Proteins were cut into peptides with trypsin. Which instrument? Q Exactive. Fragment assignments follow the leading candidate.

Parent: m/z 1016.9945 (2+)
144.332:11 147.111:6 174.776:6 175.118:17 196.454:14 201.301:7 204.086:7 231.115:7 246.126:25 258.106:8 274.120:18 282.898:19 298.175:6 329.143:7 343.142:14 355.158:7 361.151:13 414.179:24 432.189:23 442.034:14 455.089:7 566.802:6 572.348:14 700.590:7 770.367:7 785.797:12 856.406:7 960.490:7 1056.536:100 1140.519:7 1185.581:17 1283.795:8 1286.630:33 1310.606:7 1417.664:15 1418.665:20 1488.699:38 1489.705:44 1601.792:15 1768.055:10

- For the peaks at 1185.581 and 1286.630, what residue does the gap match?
  Measured gap 101.049 versus residue mass 101.048: a match to threonine (T).

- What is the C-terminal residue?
  Arginine [R].

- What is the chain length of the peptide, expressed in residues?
  20 residues in total.

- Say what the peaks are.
  175.118 y1+ | 246.126 a2+ | 274.120 b2+ | 343.142 b3-H2O+ | 355.158 int. EPGA | 361.151 b3+ | 414.179 b4-H2O+ | 432.189 b4+ | 572.348 y5+ | 1056.536 y11+ | 1185.581 y12+ | 1286.630 y13+ | 1417.664 y14+ | 1418.665 y14+ isotope | 1488.699 y15+ | 1489.705 y15+ isotope | 1601.792 y16+

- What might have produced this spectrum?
  C(cam)ISAIAMTEPGAGSDLQGVR
Certainty: 99%
Not ruled out: none in contention

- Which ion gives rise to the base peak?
  Assignment for m/z 1056.536: y11+, i.e. the last 11 residues (PGAGSDLQGVR), charge 1+.

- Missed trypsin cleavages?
  None present.